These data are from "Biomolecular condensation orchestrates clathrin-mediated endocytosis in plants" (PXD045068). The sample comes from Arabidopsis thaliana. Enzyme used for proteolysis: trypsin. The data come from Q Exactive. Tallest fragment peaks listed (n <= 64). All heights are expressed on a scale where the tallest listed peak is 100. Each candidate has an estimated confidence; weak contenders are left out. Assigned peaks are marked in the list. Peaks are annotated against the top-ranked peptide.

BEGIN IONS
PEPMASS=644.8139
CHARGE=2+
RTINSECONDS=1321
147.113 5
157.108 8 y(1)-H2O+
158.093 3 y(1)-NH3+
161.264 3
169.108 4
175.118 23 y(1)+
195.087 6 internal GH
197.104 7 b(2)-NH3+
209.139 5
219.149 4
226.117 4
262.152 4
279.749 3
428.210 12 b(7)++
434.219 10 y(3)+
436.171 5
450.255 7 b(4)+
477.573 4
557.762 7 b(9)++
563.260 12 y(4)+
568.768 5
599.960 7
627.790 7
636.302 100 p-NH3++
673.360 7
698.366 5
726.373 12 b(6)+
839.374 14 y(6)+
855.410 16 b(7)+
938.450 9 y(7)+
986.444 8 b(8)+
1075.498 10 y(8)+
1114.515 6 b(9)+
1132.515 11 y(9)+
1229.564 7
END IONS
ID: RGHVFEEMQR (confidence 99%)
Modifications: none
Molecular formula: C54H85N19O16S
Theoretical neutral mass: 1287.6142 Da
Precursor mass error: -0.8 ppm
Matched intensity: 78%
Bonds covered: 8 of 9
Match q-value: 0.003
Neutral mass: 1287.613 Da